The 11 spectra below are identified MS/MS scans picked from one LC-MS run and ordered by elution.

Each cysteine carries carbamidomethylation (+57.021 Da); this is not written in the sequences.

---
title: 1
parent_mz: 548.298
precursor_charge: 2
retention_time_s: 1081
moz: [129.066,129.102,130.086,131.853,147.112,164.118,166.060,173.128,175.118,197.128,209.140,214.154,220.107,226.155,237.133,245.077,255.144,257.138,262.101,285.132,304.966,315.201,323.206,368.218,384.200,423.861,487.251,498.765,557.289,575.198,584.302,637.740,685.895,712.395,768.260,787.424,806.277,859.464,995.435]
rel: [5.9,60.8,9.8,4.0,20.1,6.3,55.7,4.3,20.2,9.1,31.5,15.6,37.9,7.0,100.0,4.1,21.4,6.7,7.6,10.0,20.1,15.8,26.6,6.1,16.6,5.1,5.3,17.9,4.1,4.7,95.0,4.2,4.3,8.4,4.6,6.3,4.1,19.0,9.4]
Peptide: VHFKPPKNE, 99%
PTMs: none | Molecular formula: C51H78N14O13 | Monoisotopic mass: 1094.5873 Da | Bond coverage: 6 of 8 | Protein match: Protein MIX23 (Mix23, Q8R3Q6) | Organism: Mus musculus | Neutral mass: 1094.581 Da
Peak annotations:
ion	m/z
y2	262.101
y4	487.251
y5	584.302
y6	712.395
y7	859.464
y8++	498.765
b2	237.133
b3	384.200
y2-NH3	245.077
a2	209.140
KP internal	226.155
HF-CO internal	257.138
HF internal	285.132
KPP internal	323.206

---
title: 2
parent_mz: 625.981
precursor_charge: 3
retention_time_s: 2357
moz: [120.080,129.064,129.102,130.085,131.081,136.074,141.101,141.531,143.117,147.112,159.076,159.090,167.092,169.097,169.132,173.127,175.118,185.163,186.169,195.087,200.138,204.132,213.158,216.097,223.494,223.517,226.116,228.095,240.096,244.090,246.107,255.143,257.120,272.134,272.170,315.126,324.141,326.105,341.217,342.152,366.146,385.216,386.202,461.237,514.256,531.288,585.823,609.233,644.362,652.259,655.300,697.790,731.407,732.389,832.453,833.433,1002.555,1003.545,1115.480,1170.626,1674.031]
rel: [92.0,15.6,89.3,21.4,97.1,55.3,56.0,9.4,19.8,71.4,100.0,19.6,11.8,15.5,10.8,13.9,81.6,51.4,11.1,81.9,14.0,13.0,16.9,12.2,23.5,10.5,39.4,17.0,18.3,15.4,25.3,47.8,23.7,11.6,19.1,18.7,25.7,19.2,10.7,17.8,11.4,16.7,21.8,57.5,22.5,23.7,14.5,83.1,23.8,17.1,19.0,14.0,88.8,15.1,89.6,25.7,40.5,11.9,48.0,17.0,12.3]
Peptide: SASSSAAGSPAGLTSLQQQK, 90%
PTMs: none | Molecular formula: C76H130N24O31 | Monoisotopic mass: 1874.9334 Da | Bond coverage: 9 of 19 | Protein match: Vacuolar protein sorting-associated protein 37A (Vps37a, Q8CHS8) | Organism: Mus musculus | Neutral mass: 1874.921 Da
Peak annotations:
ion	m/z
y1	147.112
y4	531.288
y5	644.362
y6	731.407
y7	832.453
y9	1002.555
y11	1170.626
y11++	585.823
b2	159.076
b3	246.107
y1-H2O	129.102
y1-NH3	130.085
y3-H2O	385.216
y3-NH3	386.202
y4-NH3	514.256
b3-H2O	228.095
b4-H2O	315.126
a2	131.081
AGS internal	216.097
PAG internal	226.116

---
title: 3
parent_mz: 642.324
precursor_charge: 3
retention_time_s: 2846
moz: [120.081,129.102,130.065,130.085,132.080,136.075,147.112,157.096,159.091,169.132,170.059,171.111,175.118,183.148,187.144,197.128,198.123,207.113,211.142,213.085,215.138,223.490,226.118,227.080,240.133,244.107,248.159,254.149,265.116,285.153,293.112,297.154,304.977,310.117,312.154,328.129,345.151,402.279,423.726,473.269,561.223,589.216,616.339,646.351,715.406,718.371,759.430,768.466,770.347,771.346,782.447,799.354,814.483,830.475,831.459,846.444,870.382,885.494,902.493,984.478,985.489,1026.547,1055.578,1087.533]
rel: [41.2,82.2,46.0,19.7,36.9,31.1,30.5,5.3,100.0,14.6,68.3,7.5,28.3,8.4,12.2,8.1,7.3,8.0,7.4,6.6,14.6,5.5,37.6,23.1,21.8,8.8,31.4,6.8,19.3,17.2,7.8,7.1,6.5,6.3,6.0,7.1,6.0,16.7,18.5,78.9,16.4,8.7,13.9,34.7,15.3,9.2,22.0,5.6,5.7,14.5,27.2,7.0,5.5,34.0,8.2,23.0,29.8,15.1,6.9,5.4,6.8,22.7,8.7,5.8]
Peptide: SCFGHPLAPQALEDVKR, 99%
PTMs: only the fixed ones | Molecular formula: C84H133N25O25S | Monoisotopic mass: 1923.9625 Da | Bond coverage: 8 of 16 | Neutral mass: 1923.950 Da
Peak annotations:
ion	m/z
y1	175.118
y3	402.279
y5	646.351
y6	759.430
y7	830.475
y9	1055.578
b5	589.216
b7	799.354
b8	870.382
a5	561.223
F immonium	120.081

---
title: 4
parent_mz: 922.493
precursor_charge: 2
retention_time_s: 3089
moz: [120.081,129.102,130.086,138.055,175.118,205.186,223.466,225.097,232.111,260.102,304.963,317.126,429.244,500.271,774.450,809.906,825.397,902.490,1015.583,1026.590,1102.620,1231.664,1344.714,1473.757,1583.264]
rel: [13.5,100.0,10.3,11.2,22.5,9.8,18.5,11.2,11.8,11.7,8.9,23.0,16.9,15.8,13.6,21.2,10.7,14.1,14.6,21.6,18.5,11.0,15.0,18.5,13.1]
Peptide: LEKENQSLQSTIQGLR, 90%
PTMs: none | Molecular formula: C77H134N24O28 | Monoisotopic mass: 1842.9799 Da | Bond coverage: 7 of 15 | Protein match: Protein Daple (Ccdc88c, Q6VGS5) | Organism: Mus musculus | Neutral mass: 1842.971 Da
Peak annotations:
ion	m/z
y1	175.118
y7	774.450
y8	902.490
y9	1015.583
y10	1102.620
y12	1344.714
y13	1473.757
b4	500.271

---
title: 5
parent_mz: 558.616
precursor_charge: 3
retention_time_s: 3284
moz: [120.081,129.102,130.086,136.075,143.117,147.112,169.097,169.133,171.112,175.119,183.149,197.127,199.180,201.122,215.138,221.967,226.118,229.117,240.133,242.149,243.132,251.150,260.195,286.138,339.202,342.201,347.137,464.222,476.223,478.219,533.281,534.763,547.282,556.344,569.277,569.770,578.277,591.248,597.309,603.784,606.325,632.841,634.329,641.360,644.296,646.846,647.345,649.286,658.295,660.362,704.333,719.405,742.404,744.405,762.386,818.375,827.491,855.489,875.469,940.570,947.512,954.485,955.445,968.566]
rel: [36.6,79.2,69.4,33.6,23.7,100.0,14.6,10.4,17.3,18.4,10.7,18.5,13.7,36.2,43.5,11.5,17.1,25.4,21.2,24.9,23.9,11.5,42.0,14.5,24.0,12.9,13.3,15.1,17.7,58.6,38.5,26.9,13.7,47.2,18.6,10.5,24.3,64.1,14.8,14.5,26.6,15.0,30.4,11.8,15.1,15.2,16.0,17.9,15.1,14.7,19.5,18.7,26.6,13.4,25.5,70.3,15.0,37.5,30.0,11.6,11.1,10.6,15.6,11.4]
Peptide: RFGDDLNHISCVIK, 99%
PTMs: only the fixed ones | Molecular formula: C72H116N22O22S | Monoisotopic mass: 1672.8355 Da | Bond coverage: 10 of 13 | Protein match: BPTF-associated chromatin complex component 1 (Bacc1, Q9DCT6) | Organism: Mus musculus | Neutral mass: 1672.826 Da
Peak annotations:
ion	m/z
y1	147.112
y2	260.195
y5	606.325
y6	719.405
b4	476.223
b5	591.248
b6	704.333
b7	818.375
b8++	478.219
b9++	534.763
b10++	578.277
b11++	658.295
y1-H2O	129.102
y1-NH3	130.086
b10-H2O++	569.277
b10-NH3++	569.770
b11-H2O++	649.286
IS internal	201.122
DL internal	229.117
HI internal	251.150
SCV internal	347.137
F immonium	120.081

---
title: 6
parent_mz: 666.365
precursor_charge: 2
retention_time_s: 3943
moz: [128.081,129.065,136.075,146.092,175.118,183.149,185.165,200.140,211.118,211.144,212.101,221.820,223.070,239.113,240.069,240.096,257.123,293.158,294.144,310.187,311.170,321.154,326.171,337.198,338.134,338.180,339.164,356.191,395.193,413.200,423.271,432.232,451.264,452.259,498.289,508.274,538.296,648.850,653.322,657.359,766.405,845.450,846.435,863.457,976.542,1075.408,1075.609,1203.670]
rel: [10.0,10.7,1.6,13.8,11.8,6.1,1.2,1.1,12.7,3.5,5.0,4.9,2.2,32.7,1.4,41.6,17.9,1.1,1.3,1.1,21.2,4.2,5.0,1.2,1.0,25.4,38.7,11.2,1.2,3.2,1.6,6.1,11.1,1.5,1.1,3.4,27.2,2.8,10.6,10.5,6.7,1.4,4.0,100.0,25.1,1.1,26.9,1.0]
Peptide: QQVLPLDSIYR, 99%
PTMs: none | Molecular formula: C60H98N16O18 | Monoisotopic mass: 1330.7245 Da | Bond coverage: 10 of 10 | Protein match: Structural maintenance of chromosomes flexible hinge domain-containing protein 1 (Smchd1, Q6P5D8) | Organism: Mus musculus | Neutral mass: 1330.715 Da
Peak annotations:
ion	m/z
y1	175.118
y2	338.180
y3	451.264
y4	538.296
y5	653.322
y6	766.405
y7	863.457
y7++	432.232
y8	976.542
y9	1075.609
y10	1203.670
b2	257.123
b3	356.191
y2-NH3	321.154
y7-H2O	845.450
y7-NH3	846.435
b2-H2O	239.113
b2-NH3	240.096
b3-NH3	339.164
precursor-H2O++	657.359
LP-CO internal	183.149
LP internal	211.144
PLD internal	326.171
PLDS internal	413.200
Y immonium	136.075

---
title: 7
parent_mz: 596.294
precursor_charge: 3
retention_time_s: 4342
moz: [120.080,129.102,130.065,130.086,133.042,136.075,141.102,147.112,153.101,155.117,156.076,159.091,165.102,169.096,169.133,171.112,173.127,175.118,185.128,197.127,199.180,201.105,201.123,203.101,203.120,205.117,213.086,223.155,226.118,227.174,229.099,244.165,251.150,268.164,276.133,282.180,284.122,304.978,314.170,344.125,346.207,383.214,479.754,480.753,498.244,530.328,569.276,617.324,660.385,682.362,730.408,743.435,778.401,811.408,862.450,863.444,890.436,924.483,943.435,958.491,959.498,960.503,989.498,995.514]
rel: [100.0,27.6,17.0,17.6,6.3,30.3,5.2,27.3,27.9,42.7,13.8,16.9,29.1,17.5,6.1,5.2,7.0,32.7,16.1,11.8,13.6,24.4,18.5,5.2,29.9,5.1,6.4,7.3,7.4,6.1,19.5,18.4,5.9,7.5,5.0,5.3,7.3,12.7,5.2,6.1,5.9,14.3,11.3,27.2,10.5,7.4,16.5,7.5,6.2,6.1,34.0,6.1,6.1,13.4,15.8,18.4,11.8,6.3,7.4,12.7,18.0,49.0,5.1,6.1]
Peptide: ISPDAWQVCAEALAQK, 90%
PTMs: only the fixed ones | Molecular formula: C78H123N21O25S | Monoisotopic mass: 1785.8720 Da | Bond coverage: 7 of 15 | Protein match: Exportin-T (Xpot, Q9CRT8) | Organism: Mus musculus | Neutral mass: 1785.860 Da
Peak annotations:
ion	m/z
y1	147.112
y3	346.207
y5	530.328
y7	730.408
y8	890.436
y9	989.498
b2	201.123
y1-H2O	129.102
y1-NH3	130.086
a2	173.127
C(cam) immonium	133.042
W immonium	159.091

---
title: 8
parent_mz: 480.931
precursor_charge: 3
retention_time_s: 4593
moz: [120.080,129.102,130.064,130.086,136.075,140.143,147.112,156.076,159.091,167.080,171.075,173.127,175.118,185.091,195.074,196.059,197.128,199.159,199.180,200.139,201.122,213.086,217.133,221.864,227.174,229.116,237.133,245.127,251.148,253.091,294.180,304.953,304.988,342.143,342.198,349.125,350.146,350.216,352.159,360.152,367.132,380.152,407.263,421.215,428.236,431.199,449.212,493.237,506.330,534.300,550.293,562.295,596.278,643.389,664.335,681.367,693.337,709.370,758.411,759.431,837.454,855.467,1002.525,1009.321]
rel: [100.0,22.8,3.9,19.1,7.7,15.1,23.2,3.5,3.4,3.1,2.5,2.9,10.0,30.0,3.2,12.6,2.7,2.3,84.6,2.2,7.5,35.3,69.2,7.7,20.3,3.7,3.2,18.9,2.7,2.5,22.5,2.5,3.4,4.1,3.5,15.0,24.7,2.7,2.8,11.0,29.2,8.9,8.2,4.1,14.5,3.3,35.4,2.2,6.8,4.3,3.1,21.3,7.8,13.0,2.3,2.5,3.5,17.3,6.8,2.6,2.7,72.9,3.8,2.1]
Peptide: LLDPFPDHVIFK, 99%
PTMs: none | Molecular formula: C71H105N15O17 | Monoisotopic mass: 1439.7813 Da | Bond coverage: 10 of 11 | Protein match: Serine-protein kinase ATM (Atm, Q62388) | Organism: Mus musculus | Neutral mass: 1439.771 Da
Peak annotations:
ion	m/z
y1	147.112
y2	294.180
y3	407.263
y4	506.330
y5	643.389
y6	758.411
y7	855.467
y7++	428.236
y8	1002.525
y9++	550.293
b2	227.174
b3	342.198
y1-H2O	129.102
y1-NH3	130.086
y7-H2O	837.454
a2	199.180
DP-CO internal	185.091
LD-CO internal	201.122
DP internal	213.086
PF-CO internal	217.133
LD internal	229.116
HV internal	237.133
PF internal	245.127
DH internal	253.091
PDH internal	350.146
HVI internal	350.216
DHV internal	352.159
DPF internal	360.152
PDHV internal	449.212
PDHVI internal	562.295
F immonium	120.080

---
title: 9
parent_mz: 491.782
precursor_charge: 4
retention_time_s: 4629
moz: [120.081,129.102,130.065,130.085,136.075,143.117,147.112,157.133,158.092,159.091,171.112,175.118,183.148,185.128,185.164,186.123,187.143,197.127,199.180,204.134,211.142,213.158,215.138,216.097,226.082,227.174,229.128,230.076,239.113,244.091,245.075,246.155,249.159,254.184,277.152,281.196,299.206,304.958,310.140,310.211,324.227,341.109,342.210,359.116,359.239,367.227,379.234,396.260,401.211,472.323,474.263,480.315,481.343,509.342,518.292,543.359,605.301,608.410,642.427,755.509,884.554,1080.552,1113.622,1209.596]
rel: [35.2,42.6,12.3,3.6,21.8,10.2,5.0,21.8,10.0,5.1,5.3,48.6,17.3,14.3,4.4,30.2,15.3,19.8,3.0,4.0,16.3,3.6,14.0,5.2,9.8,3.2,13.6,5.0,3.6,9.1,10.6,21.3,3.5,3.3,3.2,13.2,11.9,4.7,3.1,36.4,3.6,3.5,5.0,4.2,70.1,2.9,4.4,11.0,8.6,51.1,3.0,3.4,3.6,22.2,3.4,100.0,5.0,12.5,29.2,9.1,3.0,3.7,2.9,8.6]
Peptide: GKLPIVNENDELVAIIAR, 90%; GKLPIVNDQDELVAIIAR, 10%
More than one peptide fits the precursor and some of the fragments.
PTMs: none | Molecular formula: C87H150N24O27 | Monoisotopic mass: 1963.1102 Da | Bond coverage: 14 of 17 | Protein match: Inosine-5'-monophosphate dehydrogenase 2 (Impdh2, P24547) | Organism: Mus musculus | Neutral mass: 1963.099 Da
Peak annotations under the best match:
ion	m/z
y1	175.118
y2	246.155
y3	359.239
y4	472.323
y5	543.359
y6	642.427
y7	755.509
y8	884.554
y10	1113.622
b2	186.123
b3	299.206
b4	396.260
b5	509.342
b6	608.410
b11	1209.596
b11++	605.301
y1-NH3	158.092
y2-NH3	229.128
y3-NH3	342.210
b3-H2O	281.196
b4-NH3	379.234
b9-H2O++	474.263
VA-CO internal	143.117
AI-CO internal	157.133
VA internal	171.112
LP-CO internal	183.148
AI internal	185.128
IV-CO internal	185.164
II-CO internal	199.180
LP internal	211.142
IV internal	213.158
NE-CO internal	216.097
NE-H2O internal	226.082
II internal	227.174
ND internal	230.076
NE internal	244.091
DE internal	245.075
PIV internal	310.211
LPI internal	324.227
END-H2O internal	341.109
END internal	359.116

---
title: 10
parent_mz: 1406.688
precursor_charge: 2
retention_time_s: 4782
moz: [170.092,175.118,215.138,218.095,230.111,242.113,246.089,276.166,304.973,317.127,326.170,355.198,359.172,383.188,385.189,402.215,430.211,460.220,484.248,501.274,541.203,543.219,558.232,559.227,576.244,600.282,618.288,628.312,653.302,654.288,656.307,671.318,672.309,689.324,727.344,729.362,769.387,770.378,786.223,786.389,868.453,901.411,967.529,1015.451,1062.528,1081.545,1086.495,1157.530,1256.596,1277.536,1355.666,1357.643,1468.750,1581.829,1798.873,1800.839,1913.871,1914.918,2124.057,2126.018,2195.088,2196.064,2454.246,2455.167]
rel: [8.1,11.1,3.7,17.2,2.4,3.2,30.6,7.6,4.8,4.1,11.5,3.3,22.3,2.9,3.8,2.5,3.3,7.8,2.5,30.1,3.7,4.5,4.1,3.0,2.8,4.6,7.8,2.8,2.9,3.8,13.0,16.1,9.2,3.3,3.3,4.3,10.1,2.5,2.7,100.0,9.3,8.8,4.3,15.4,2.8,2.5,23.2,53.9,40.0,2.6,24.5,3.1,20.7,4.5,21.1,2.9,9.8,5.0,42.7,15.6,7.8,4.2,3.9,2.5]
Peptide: NMITGTAPLDGCILVVAANDGPMPQTR, 99%
PTMs: only the fixed ones | Molecular formula: C118H198N34O39S3 | Monoisotopic mass: 2811.3718 Da | Bond coverage: 18 of 26 | Protein match: Elongation factor Tu, mitochondrial (Tufm, Q8BFR5) | Organism: Mus musculus | Neutral mass: 2811.361 Da
Peak annotations:
ion	m/z
y1	175.118
y2	276.166
y4	501.274
y6	729.362
y8	901.411
y9	1015.451
y10	1086.495
y11	1157.530
y12	1256.596
y13	1355.666
y14	1468.750
y15	1581.829
y17	1798.873
y20	2124.057
y20++	1062.528
y21	2195.088
b2	246.089
b3	359.172
b4	460.220
b6	618.288
b7	689.324
y4-NH3	484.248
b6-H2O	600.282
b7-H2O	671.318
a2	218.095
IT internal	215.138
QT internal	230.111
PLD internal	326.170
PLDG internal	383.188
PLDGC internal	543.219
PLDGCI internal	656.307

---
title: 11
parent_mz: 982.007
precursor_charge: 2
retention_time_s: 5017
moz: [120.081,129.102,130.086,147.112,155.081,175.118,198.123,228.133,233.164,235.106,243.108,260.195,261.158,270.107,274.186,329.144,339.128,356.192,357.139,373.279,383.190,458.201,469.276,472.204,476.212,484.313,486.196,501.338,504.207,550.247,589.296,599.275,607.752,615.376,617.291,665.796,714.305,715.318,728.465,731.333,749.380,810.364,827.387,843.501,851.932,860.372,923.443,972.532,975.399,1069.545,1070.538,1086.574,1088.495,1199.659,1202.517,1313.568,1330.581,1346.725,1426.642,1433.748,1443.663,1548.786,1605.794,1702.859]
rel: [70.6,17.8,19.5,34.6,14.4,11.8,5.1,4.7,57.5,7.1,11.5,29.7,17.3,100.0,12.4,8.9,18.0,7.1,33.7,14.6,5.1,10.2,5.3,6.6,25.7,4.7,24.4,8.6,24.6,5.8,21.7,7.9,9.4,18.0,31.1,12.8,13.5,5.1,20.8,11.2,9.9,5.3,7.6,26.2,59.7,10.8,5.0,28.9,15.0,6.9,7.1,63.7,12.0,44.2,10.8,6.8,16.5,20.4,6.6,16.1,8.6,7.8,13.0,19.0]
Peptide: FLPGDSFLNEDLNQLIK, 99%
PTMs: none | Molecular formula: C90H139N21O28 | Monoisotopic mass: 1962.0098 Da | Bond coverage: 14 of 16 | Protein match: Nucleolar complex protein 3 homolog (Noc3l, Q8VI84) | Organism: Mus musculus | Neutral mass: 1961.999 Da
Peak annotations:
ion	m/z
y1	147.112
y2	260.195
y3	373.279
y4	501.338
y5	615.376
y6	728.465
y8	972.532
y9	1086.574
y10	1199.659
y11	1346.725
y12	1433.748
y13	1548.786
y14	1605.794
y15	1702.859
y15++	851.932
b2	261.158
b6	617.291
y1-H2O	129.102
y1-NH3	130.086
y4-NH3	484.313
y9-NH3	1069.545
b6-H2O	599.275
a2	233.164
a6	589.296
PG internal	155.081
LN internal	228.133
SF internal	235.106
NQ internal	243.108
PGD internal	270.107
LNQ internal	356.192
PGDS internal	357.139
LPGD internal	383.190
LNQL internal	469.276
LNED internal	472.204
PGDSF internal	504.207
F immonium	120.081

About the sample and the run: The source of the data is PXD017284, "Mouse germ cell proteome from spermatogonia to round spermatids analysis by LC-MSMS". Taxon: Mus musculus. Sample details: material: male germ cells; fraction: fraction 3. Protease: trypsin. Peptides were fragmented with HCD and the spectra were recorded on Q Exactive HF.